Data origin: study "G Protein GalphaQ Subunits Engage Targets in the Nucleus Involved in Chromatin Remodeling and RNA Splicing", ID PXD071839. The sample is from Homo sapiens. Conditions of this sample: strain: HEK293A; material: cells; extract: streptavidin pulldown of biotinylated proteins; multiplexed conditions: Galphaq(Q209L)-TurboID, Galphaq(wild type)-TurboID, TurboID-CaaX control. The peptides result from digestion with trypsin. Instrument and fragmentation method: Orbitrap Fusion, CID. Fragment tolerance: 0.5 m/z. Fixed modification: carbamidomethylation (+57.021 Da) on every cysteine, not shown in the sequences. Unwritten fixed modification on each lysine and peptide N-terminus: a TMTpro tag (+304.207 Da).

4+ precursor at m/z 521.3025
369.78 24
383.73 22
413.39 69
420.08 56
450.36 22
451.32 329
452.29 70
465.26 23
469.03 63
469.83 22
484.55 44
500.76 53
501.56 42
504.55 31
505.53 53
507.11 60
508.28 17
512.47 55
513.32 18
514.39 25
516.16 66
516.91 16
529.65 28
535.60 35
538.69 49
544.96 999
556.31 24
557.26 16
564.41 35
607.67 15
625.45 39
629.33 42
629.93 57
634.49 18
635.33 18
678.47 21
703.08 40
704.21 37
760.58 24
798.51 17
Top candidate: FKM[Oxidation]PEM[Oxidation]NIK, 0.99
Mods: oxidation on M3 and oxidation on M6 | Molecular formula: C75[13C]21H159N15[15N]6O24S2 | Mass error: -1.2 ppm | Cleavages seen: 4 of 8 | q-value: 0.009 | Source protein: Neuroblast differentiation-associated protein AHNAK (AHNAK, Q09666) | Observed mass: 2081.181 Da | Stretches of unproven order: F1-E5
Peak labels:
- y1, 451.32
- y2, 564.41
- y3, 678.47
- y4++, 413.39